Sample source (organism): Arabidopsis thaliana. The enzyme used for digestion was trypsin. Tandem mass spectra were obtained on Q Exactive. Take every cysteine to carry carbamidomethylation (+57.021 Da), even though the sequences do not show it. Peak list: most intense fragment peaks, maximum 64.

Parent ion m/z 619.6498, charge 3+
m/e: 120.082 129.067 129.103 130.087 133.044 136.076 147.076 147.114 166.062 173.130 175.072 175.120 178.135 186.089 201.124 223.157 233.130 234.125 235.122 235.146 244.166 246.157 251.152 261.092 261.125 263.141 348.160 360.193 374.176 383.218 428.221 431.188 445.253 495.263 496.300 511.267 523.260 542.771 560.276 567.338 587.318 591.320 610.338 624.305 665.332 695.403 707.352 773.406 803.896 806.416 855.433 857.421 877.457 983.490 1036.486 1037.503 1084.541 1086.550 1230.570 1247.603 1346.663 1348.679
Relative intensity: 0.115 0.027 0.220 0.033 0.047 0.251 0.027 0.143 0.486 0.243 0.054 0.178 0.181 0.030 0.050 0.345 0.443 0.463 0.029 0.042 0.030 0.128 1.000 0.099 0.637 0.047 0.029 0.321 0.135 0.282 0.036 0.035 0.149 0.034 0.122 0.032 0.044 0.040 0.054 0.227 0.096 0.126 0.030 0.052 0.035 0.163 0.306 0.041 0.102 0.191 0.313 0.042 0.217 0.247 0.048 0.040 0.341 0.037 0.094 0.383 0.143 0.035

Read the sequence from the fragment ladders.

A neutral mass of 1855.928 Da follows from the precursor at m/z 619.6498 with charge 3+.

y ladder as read from the C-terminus, with water plus a proton (19.018) as the base:
y1 175.120: +156.102 = R
y2 246.157: +71.037 = A
y3 383.218: +137.061 = H
y4 496.300: +113.082 = L/I
y5 567.338: +71.038 = A
y6 695.403: +128.065 = Q
y7 855.433: +160.030 = C(+57.02)
y8 983.490: +128.057 = Q
y9 1084.541: +101.051 = T
y10 1247.603: +163.062 = Y
y11 1346.663: +99.060 = V
Whole peptide (MH+) minus the last y ion: 510.27 = a gap (residues unknown)

b series | from N-terminus | start H+ (1.007):
b2 251.152: +250.145 = possibly H + L/I
b4 511.267: +260.115 = possibly L/I + M(+15.99), or P + Y
b5 610.338: +99.071 = V
b6 773.406: +163.068 = Y

Putting the steps together: [250.145 Da][260.115 Da]VYTQCQALHAR. This is not a full sequence. Mass does not tell L from I, so L stands for either.

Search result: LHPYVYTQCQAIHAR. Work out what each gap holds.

The gap of 250.145 is LH, calculated 250.143.
The gap of 260.115 is PY, calculated 260.116.
The peptide's calculated mass is 1855.915 Da.

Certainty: very strong, 99%
Labelled peaks:
175.120 y1
246.157 y2
383.218 y3
496.300 y4
567.338 y5
695.403 y6
855.433 y7
428.221 y7^2+
983.490 y8
1084.541 y9
542.771 y9^2+
1247.603 y10
624.305 y10^2+
1346.663 y11
803.896 y13^2+
251.152 b2
511.267 b4
610.338 b5
773.406 b6
1230.570 y10-NH3
665.332 y11-NH3^2+
223.157 a2
233.130 internal-PY-CO
235.122 internal-HP
235.146 internal-YV-CO
261.125 internal-PY
263.141 internal-YV
360.193 internal-PYV
523.260 internal-PYVY
133.044 imm. C(cam)
136.076 imm. Y